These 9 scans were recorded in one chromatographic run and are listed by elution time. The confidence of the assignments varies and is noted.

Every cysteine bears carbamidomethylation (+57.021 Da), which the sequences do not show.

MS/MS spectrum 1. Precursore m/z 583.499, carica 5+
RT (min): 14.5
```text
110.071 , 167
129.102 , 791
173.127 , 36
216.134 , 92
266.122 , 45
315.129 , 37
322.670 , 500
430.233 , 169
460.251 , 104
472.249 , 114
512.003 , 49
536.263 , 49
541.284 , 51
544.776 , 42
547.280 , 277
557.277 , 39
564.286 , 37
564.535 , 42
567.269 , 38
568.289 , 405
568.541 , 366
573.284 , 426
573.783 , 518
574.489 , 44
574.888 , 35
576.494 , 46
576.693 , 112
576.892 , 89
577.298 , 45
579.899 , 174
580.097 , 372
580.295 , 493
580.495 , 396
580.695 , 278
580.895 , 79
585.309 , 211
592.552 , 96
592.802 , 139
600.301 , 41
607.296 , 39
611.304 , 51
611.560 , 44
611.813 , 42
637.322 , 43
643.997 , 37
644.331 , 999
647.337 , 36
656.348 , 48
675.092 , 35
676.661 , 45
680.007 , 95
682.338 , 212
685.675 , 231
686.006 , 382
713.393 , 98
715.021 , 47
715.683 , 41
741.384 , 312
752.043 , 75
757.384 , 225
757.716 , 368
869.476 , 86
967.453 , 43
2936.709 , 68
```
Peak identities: {"y4": 460.25, "y5 +S": 547.28, "y6 +P": 644.33, "y6++": 322.67, "y8++ +SK": 430.23, "y11++ +GKD": 580.30, "y12++ +N": 637.32, "y18+++": 644.00, "y19+++ +N[+0.9840]": 682.34, "b4": 472.25, "b7 +TPA": 741.38, "b8 +K": 869.48, "b12++": 656.35, "b18+++": 647.34, "b19+++ +D": 685.68, "b21+++ +SK": 757.38, "a2": 173.13, "a7": 713.39, "p-H2O^5": 579.90, "p-NH3^5": 580.10, "N[+0.9840]AQ internal": 315.13, "b19+++ iso1": 686.01, "b21+++ iso1": 757.72}
Sequences that fit:
#1 SIRDTPAKN[+0.9840]AQKSNQNGKDSKPSSTPR [0.40]
#2 SIRDTPAKNAQ[+0.9840]KSNQNGKDSKPSSTPR [0.35]
#3 SIRDTPAKNAQKSNQN[+0.9840]GKDSKPSSTPR [0.05]
#4 SIRDTPAKNAQKSN[+0.9840]QNGKDSKPSSTPR [0.05]
The doubt is over which residue is modified.

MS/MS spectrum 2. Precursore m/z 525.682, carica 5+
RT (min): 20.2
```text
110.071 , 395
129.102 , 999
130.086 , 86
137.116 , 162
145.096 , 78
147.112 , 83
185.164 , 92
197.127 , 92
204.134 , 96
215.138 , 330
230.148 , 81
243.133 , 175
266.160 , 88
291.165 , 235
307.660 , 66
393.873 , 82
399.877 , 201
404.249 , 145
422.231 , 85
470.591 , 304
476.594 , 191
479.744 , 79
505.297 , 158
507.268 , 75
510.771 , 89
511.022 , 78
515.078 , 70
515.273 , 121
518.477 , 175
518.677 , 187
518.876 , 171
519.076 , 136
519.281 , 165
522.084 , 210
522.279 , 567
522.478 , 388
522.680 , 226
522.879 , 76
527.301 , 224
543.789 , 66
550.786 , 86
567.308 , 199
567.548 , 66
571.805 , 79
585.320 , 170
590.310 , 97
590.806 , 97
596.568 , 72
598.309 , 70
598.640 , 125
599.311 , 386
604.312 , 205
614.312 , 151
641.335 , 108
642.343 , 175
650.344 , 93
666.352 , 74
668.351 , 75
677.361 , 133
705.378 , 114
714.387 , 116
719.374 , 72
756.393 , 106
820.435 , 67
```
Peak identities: {"y1 +K": 147.11, "y2 +G": 204.13, "y3 +S": 291.17, "y4 +I": 404.25, "y5 +T": 505.30, "y7 +NH": 756.39, "y10++ +SAV": 507.27, "y11++ +S": 550.79, "y12++ +P": 599.31, "y12+++": 399.88, "y17+++": 604.31, "b2 +EL": 243.13, "b5 +VKD": 585.32, "b11++": 650.34, "b12++ +K": 714.39, "b12+++": 476.59, "y1-H2O": 129.10, "y1-NH3": 130.09, "y12-H2O++": 590.31, "b5-H2O": 567.31, "b6-H2O": 668.35, "b11-H2O++": 641.34, "b12-H2O++": 705.38, "a2": 215.14, "p-H2O^5": 522.08, "p-NH3^5": 522.28, "TK internal": 230.15, "HK internal": 266.16, "PNHHK internal": 614.31, "immonium H": 110.07, "p-NH3^5 iso1": 522.48, "p-NH3^5 iso2": 522.68, "p-NH3^5 iso3": 522.88, "y12-H2O++ iso1": 590.81}
Sequences that fit:
#1 ELVKDTKPNHHKPSSAVNHTISGK [0.99]
Calculated monoisotopic mass: 2623.3830 Da

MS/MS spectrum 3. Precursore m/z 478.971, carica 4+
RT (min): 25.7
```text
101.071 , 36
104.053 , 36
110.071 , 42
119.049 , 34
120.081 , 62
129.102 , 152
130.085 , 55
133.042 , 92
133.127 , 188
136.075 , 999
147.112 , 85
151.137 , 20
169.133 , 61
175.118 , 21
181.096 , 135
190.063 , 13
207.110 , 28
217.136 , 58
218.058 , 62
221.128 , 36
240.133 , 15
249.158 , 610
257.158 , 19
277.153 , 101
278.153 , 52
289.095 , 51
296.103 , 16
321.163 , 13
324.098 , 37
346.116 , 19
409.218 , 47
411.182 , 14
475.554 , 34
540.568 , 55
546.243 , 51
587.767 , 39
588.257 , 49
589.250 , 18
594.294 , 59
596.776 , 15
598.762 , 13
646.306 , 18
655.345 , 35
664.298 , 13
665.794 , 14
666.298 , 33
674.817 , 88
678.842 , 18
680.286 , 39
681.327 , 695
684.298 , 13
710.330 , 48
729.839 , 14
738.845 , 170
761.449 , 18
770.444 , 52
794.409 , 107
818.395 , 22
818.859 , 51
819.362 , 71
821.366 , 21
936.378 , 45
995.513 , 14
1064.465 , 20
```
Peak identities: {"y1 +K": 147.11, "y2 +M": 278.15, "y5 +ENY": 684.30, "y6 +H": 821.37, "y6++": 411.18, "y7 +D": 936.38, "y8 +K": 1064.47, "y9++ +Q": 596.78, "y10++ +V": 646.31, "y11++ +G": 674.82, "y12++ +A": 710.33, "y13++ +G": 738.85, "y14++ +C": 818.86, "y14+++": 546.24, "b2 +IY": 277.15, "y1-H2O": 129.10, "y1-NH3": 130.09, "y9-H2O++": 587.77, "y9-NH3++": 588.26, "y13-H2O++": 729.84, "a2": 249.16, "CG-CO internal": 190.06, "CG internal": 218.06, "QK internal": 257.16, "CGA internal": 289.10, "YC-CO internal": 296.10, "YC internal": 324.10, "CGAG internal": 346.12, "immonium Q": 101.07, "immonium M": 104.05, "immonium H": 110.07, "immonium C(cam)": 133.04, "immonium Y": 136.08, "y14++ iso1": 819.36}
Sequences that fit:
#1 IYCGAGVQKDHENYMK [0.99]
Calculated monoisotopic mass: 1911.8608 Da

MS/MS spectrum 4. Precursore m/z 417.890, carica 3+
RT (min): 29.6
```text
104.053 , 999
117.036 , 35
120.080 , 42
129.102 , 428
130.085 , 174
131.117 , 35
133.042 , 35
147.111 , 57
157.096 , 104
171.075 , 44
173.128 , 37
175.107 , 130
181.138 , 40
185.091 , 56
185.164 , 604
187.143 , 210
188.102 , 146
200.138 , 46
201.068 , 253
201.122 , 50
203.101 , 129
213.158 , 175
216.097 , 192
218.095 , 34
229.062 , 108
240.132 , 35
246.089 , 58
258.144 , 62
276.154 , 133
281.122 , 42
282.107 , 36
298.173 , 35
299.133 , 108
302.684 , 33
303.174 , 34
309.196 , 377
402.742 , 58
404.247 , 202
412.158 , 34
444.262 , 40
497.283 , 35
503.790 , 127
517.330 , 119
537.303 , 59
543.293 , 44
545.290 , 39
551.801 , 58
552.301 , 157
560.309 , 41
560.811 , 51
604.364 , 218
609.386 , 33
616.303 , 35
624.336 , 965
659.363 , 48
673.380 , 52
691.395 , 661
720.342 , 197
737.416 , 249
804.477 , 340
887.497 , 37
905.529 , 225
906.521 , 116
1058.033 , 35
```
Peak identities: {"y1 +K": 147.11, "y2 +E": 276.15, "y3 +K": 404.25, "y4 +L": 517.33, "y5 +S": 604.36, "y5++": 302.68, "y6 +S": 691.40, "y7 +L": 804.48, "y7++": 402.74, "y8 +T": 905.53, "y9++ +T": 503.79, "y10++ +N": 560.81, "b2 +MN": 246.09, "y1-H2O": 129.10, "y1-NH3": 130.09, "y2-H2O": 258.14, "y6-H2O": 673.38, "y8-H2O++": 444.26, "y10-H2O++": 551.80, "y10-NH3++": 552.30, "b2-NH3": 229.06, "a2": 218.10, "LS-CO internal": 173.13, "TT-CO internal": 175.11, "TT-H2O internal": 185.09, "NT-CO internal": 188.10, "LS internal": 201.12, "TT internal": 203.10, "NT internal": 216.10, "immonium M": 104.05}
Sequences that fit:
#1 MNTTLSSLKEK [0.99]
Calculated monoisotopic mass: 1250.6540 Da

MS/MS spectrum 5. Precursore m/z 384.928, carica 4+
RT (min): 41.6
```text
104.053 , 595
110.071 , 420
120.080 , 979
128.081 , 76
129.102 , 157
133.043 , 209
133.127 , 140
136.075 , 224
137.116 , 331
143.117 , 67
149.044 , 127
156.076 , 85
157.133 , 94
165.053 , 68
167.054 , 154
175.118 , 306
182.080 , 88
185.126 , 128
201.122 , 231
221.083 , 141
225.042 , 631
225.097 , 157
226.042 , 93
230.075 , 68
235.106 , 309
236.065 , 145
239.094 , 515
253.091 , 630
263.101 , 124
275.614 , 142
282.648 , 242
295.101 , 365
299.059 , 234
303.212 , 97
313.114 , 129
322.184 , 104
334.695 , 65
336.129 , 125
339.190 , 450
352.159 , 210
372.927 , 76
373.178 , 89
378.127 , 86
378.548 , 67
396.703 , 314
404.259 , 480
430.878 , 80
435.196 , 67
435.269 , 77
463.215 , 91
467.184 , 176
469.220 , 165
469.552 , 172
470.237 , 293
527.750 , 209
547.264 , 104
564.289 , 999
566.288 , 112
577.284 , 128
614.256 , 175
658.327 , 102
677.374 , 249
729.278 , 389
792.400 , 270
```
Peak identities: {"y1 +R": 175.12, "y2 +K": 303.21, "y3 +T": 404.26, "y4 +C": 564.29, "y4++": 282.65, "y5 +I": 677.37, "y5++": 339.19, "y6 +D": 792.40, "y6++": 396.70, "y7++ +F": 470.24, "y8++ +D": 527.75, "y9++ +V": 577.28, "y10+++ +H": 430.88, "y11+++ +D": 469.22, "y4-NH3": 547.26, "DH-CO internal": 225.10, "DF-CO internal": 235.11, "DH internal": 253.09, "DF internal": 263.10, "DHV internal": 352.16, "DFD internal": 378.13, "DHVD internal": 467.18, "immonium M": 104.05, "immonium H": 110.07, "immonium F": 120.08, "immonium C(cam)": 133.04, "y11+++ iso1": 469.55}
Sequences that fit:
#1 MDHVDFDICTKR [0.99]
Calculated monoisotopic mass: 1535.6861 Da

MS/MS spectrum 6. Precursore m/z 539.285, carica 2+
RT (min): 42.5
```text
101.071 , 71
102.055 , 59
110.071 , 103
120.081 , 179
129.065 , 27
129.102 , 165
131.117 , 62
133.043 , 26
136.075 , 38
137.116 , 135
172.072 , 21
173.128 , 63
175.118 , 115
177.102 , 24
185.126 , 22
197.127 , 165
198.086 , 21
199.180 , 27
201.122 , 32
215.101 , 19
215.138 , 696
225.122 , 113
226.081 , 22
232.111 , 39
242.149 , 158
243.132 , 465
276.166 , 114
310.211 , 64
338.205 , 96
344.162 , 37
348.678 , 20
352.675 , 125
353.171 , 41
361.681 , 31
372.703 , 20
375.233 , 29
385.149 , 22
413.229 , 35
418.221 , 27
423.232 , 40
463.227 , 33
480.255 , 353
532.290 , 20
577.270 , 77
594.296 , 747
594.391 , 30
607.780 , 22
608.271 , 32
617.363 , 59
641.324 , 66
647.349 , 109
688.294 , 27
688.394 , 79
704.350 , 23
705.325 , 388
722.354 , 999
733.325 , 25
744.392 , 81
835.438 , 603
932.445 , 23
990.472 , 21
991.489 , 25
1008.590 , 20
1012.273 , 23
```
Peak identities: {"y1 +R": 175.12, "y2 +T": 276.17, "y3 +F": 423.23, "y4 +G": 480.26, "y5 +N": 594.30, "y6 +Q": 722.35, "y6++": 361.68, "y7 +I": 835.44, "y7++": 418.22, "b2 +EL": 243.13, "y4-NH3": 463.23, "y5-NH3": 577.27, "y6-H2O": 704.35, "y6-NH3": 705.33, "y6-H2O++": 352.68, "y6-NH3++": 353.17, "b2-H2O": 225.12, "b3-H2O": 338.21, "a1": 102.06, "a2": 215.14, "NG internal": 172.07, "IQ internal": 242.15, "immonium Q": 101.07, "immonium F": 120.08}
Sequences that fit:
#1 ELIQNGFTR [0.99]
Calculated monoisotopic mass: 1076.5615 Da

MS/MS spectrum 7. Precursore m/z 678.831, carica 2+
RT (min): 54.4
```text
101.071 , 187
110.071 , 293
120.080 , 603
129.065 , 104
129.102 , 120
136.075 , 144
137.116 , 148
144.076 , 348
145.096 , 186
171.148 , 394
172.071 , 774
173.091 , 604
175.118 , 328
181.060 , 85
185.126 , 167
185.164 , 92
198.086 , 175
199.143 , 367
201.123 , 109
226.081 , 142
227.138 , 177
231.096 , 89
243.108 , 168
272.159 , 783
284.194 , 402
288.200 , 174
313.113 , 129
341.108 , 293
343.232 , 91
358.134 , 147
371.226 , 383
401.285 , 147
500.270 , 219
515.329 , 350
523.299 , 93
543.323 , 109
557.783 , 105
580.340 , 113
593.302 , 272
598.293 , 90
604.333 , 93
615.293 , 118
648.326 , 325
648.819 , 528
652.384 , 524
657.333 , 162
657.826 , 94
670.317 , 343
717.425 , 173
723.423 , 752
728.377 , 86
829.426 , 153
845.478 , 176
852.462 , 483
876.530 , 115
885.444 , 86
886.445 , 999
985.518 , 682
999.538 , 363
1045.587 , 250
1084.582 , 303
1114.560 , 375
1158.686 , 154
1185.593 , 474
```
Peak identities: {"y1 +R": 175.12, "y2 +L": 288.20, "y3 +I": 401.29, "y4 +N": 515.33, "y5 +H": 652.38, "y6 +A": 723.42, "y7 +E": 852.46, "y8 +F": 999.54, "y8++": 500.27, "y9 +D": 1114.56, "y9++": 557.78, "y10 +A": 1185.59, "y10++": 593.30, "b1 +[+43.0058]-Q": 172.07, "b2 +A": 243.11, "b3 +D": 358.13, "b2-NH3": 226.08, "b3-NH3": 341.11, "a1": 144.08, "p-NH3++": 670.32, "immonium Q": 101.07, "immonium H": 110.07, "immonium F": 120.08}
Sequences that fit:
#1 [+43.0058]-QADFEAHNILR [0.99]
Calculated monoisotopic mass: 1355.6582 Da

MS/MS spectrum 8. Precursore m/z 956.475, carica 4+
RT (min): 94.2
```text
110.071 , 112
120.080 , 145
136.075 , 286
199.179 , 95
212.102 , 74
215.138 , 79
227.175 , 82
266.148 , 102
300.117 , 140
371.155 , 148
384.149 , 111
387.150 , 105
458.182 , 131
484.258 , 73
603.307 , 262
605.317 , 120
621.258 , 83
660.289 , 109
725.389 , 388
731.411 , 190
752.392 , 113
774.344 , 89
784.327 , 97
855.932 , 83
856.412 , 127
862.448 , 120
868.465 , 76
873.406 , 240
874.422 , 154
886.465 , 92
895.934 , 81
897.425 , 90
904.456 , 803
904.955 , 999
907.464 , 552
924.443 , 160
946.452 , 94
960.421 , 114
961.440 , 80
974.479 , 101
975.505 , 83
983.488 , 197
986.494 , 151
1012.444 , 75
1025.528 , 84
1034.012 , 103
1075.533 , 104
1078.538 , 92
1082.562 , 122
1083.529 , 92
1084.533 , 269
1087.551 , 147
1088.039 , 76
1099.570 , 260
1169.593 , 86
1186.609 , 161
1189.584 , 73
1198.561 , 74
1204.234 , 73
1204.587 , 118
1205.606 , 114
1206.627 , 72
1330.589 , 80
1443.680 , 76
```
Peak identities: {"y7": 725.39, "y8 +H": 862.45, "y16++": 855.93, "y17++ +P": 904.46, "y17+++": 603.31, "y19++ +GT": 983.49, "y20++ +T": 1034.01, "y21++ +T": 1084.53, "y23++ +AV": 1169.59, "b2 +LL": 227.18, "b8": 886.47, "b10 +NV": 1099.57, "b11 +S": 1186.61, "y17-NH3++": 895.93, "y19-H2O++": 974.48, "y21-H2O++": 1075.53, "a2": 199.18, "PN internal": 212.10, "PSD internal": 300.12, "PSDA internal": 371.16, "PNGD internal": 384.15, "SPSD internal": 387.15, "immonium H": 110.07, "immonium F": 120.08, "immonium Y": 136.08, "y17++ iso1": 904.96}
Sequences that fit:
#1 LLPNGDYLNVSPSDAVTTGTPPDFFSAALHPGGEPLR [0.90]
Calculated monoisotopic mass: 3821.8901 Da

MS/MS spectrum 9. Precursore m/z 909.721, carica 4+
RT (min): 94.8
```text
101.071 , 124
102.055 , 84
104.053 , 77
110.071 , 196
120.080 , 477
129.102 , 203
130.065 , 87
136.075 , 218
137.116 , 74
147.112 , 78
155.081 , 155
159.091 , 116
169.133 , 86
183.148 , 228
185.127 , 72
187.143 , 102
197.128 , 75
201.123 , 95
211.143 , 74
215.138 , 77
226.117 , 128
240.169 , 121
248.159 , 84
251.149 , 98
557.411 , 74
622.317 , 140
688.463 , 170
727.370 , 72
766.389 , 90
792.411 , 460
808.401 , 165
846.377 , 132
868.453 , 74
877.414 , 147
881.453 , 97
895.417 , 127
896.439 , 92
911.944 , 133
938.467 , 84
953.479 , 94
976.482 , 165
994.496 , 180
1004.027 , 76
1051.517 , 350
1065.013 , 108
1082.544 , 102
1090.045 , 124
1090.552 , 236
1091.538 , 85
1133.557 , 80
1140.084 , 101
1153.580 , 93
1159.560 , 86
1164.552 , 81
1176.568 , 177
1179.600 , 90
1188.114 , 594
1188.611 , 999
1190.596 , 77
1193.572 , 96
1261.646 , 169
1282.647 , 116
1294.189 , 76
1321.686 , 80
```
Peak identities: {"y1 +K": 147.11, "y2 +T": 248.16, "y17++": 1004.03, "y19++ +GD": 1090.05, "y21++ +PV": 1188.11, "y21+++": 792.41, "y24++ +GPI": 1321.69, "y24+++": 881.45, "b2 +HL": 251.15, "b5 +ELE": 622.32, "b6 +W": 808.40, "b7 +S": 895.42, "b8 +V": 994.50, "b9 +G": 1051.52, "b11 +PI": 1261.65, "y1-H2O": 129.10, "y21-NH3++": 1179.60, "b7-H2O": 877.41, "b8-H2O": 976.48, "GP internal": 155.08, "PV-CO internal": 169.13, "PI-CO internal": 183.15, "PV internal": 197.13, "IS internal": 201.12, "PI internal": 211.14, "immonium E": 102.06, "immonium H": 110.07, "immonium F": 120.08, "immonium W": 159.09, "y19++ iso1": 1090.55, "y21++ iso1": 1188.61}
Sequences that fit:
#1 HLELEWSVGPIPVGDTWGKEVISRFDTPLETK [0.90]
Calculated monoisotopic mass: 3634.8671 Da

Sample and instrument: The sample is from Homo sapiens. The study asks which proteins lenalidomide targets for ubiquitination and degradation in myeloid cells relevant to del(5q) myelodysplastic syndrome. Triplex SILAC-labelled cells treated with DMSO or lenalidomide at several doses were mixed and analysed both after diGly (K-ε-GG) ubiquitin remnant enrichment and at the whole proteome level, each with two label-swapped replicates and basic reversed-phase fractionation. Experimental condition: extract: whole proteome; method: triplex SILAC (light/medium/heavy), basic reversed-phase fractionation, Q Exactive; silac mix: light lenalidomide 1 uM, medium lenalidomide 10 uM, heavy DMSO; fraction: 23. Proteolysis was carried out with trypsin. Tandem mass spectra were obtained by HCD.